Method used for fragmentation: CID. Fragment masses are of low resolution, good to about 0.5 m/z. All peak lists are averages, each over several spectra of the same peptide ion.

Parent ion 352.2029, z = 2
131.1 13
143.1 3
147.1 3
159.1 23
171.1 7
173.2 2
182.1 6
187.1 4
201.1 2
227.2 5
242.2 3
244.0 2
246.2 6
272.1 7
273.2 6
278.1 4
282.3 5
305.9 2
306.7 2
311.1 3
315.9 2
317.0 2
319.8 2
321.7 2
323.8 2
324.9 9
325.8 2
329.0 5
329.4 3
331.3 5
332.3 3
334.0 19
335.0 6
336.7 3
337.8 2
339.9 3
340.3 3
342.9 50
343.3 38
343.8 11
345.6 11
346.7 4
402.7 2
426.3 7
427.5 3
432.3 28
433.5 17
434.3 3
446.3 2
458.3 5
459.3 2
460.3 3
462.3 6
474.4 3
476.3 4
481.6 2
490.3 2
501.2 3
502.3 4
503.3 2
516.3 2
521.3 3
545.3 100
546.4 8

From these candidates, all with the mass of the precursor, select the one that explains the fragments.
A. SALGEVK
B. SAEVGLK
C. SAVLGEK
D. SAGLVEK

Option A: SALGEVK. b and y ion matches: 9 for A, 5 for B, 5 for C and 5 for D.

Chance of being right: 85%
Annotated peaks:
  147.1 y1
  246.2 y2
  432.3 y4
  545.3 y5
  159.1 b2
  272.1 b3
  458.3 b5
  131.1 a2
  342.9 precursor-H2O(2+)
  459.3 b5+i
  546.4 y5+i